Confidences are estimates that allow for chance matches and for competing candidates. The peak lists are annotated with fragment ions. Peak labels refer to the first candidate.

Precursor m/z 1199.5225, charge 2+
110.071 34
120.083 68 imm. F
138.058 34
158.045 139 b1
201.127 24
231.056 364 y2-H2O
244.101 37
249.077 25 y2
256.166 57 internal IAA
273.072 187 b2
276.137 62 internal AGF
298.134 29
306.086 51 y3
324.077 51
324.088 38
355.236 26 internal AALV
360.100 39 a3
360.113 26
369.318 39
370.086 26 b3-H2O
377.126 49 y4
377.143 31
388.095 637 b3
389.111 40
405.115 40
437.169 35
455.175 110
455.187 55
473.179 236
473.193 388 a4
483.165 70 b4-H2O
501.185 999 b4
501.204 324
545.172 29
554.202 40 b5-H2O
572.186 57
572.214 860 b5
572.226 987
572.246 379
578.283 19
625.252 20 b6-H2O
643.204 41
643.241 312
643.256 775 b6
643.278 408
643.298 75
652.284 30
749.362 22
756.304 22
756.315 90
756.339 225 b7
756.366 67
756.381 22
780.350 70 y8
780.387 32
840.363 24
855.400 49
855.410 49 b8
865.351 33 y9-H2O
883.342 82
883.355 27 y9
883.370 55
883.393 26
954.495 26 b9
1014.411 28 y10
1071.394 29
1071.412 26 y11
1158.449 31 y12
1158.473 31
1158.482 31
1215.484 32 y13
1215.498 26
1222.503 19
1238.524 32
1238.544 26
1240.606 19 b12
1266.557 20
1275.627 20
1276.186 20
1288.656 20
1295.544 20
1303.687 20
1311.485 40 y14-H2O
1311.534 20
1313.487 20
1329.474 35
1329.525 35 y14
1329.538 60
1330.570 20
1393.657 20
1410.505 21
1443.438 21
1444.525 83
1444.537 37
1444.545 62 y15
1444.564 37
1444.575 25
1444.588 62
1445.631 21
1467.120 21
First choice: (ac)-DDDIAALVVDNGSGMCKAGFAGDD, very strong
Modifications: acetylation on the N-terminus
Theoretical neutral mass: 2397.0101 Da
Precursor error: +8.5 ppm
Intensity explained: 54%
Bonds covered: 19 of 23
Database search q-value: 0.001
Stretches of unproven order: K17-F20

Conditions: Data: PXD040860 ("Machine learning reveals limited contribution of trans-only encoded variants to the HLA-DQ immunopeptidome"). In terms of species, the sample is from Homo sapiens. Recorded for this sample: run type: fraction series; strain: IHW09052; material: HLA-homozygous B lymphoblastoid cells; medium: RPMI with 15% fetal bovine serum and sodium pyruvate; extract: HLA-DQ-bound peptides (SPVL3 antibody affinity eluate); fraction: RP-HPLC fraction 26. Protease: none. Instrument of acquisition: TripleTOF 5600.